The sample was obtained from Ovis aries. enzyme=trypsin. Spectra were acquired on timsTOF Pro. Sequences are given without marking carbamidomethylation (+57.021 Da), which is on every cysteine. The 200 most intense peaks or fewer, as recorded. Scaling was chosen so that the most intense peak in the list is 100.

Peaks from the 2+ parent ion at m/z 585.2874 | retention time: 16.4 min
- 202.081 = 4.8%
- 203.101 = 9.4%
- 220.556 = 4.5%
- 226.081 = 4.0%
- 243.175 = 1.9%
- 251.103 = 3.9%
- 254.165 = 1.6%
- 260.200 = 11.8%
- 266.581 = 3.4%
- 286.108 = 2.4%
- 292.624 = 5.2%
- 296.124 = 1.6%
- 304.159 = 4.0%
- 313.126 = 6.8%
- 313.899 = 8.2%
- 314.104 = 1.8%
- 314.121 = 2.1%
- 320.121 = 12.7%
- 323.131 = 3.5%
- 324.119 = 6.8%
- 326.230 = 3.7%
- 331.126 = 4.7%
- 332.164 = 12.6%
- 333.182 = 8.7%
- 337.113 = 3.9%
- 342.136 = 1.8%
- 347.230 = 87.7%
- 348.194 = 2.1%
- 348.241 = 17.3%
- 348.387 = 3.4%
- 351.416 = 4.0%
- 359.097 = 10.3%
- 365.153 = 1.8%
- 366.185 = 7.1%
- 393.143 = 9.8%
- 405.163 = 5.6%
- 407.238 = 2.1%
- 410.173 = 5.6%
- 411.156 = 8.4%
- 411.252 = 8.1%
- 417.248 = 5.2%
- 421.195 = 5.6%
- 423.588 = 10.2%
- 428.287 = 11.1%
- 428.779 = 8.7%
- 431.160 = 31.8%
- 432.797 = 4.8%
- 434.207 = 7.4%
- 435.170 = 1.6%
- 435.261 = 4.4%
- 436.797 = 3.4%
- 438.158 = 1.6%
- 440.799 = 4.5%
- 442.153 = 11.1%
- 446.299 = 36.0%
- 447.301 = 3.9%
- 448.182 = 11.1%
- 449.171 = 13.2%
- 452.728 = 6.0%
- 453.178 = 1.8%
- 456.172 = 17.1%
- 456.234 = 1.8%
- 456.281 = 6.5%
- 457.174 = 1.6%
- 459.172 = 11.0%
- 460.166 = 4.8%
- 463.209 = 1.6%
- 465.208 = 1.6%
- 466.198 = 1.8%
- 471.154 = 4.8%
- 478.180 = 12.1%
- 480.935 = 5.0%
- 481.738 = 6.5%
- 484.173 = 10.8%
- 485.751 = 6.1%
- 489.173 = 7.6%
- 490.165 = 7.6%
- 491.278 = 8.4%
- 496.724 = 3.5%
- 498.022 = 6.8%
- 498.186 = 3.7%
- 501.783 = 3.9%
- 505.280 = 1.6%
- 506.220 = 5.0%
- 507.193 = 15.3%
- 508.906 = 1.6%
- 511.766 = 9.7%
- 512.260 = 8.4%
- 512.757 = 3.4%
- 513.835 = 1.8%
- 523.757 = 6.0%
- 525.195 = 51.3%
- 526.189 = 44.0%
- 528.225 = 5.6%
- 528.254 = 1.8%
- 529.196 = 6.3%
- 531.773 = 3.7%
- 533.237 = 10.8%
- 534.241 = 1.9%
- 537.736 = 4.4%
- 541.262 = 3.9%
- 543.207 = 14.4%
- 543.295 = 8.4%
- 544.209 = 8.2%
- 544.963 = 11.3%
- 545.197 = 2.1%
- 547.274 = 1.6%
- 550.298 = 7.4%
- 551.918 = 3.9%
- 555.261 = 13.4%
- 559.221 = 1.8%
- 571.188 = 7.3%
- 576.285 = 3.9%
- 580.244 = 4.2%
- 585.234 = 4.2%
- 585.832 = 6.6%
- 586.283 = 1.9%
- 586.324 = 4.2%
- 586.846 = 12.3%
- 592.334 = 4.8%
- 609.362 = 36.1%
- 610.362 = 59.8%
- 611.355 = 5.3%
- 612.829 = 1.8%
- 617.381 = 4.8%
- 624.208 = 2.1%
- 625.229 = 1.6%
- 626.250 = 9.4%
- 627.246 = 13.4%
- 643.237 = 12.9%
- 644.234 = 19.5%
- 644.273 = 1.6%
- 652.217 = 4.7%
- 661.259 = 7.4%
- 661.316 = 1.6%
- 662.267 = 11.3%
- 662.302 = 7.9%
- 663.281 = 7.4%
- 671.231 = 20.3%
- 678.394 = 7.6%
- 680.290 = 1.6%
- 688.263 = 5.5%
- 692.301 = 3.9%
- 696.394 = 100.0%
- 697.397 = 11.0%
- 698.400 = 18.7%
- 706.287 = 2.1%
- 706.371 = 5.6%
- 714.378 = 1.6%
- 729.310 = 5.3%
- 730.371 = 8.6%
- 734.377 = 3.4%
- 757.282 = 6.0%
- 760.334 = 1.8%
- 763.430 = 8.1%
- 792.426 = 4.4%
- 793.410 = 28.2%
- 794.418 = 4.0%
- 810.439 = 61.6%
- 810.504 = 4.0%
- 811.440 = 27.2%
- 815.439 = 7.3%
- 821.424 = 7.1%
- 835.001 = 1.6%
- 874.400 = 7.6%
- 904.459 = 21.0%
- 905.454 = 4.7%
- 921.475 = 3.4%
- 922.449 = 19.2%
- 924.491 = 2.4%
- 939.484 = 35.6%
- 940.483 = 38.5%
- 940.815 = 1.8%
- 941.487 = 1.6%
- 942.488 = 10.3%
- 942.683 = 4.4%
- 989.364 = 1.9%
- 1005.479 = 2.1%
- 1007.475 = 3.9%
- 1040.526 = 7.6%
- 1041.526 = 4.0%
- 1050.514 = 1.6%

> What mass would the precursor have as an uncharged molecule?
The neutral mass is 1168.560 Da, from (m/z − 1.00728) × 2.

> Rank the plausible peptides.
ETENSYVSLK (confidence 99%)

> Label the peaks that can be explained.
260.20 [y2 +LK], 347.23 [y3 +S], 446.30 [y4 +V], 609.36 [y5 +Y], 696.39 [y6 +S], 810.44 [y7 +N], 939.48 [y8 +E], 1040.53 [y9 +T], 243.18 [y2-NH3], 428.29 [y4-H2O], 592.33 [y5-NH3], 792.43 [y7-H2O], 793.41 [y7-NH3], 921.48 [y8-H2O], 922.45 [y8-NH3], 511.77 [y9-H2O++], 512.26 [y9-NH3++], 456.17 [b4-H2O], 543.21 [b5-H2O], 203.10 [a2], 576.29 [parent-H2O++], 331.13 [int. ENS], 447.30 [y4 13C], 457.17 [b4-H2O 13C], 512.76 [y9-NH3++ 13C], 544.21 [b5-H2O 13C], 697.40 [y6 13C], 794.42 [y7-NH3 13C], 811.44 [y7 13C], 940.48 [y8 13C], 941.49 [y8 13C2], 1041.53 [y9 13C]

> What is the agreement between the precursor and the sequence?
By calculation the m/z is 585.2879, which means an error of -0.8 ppm.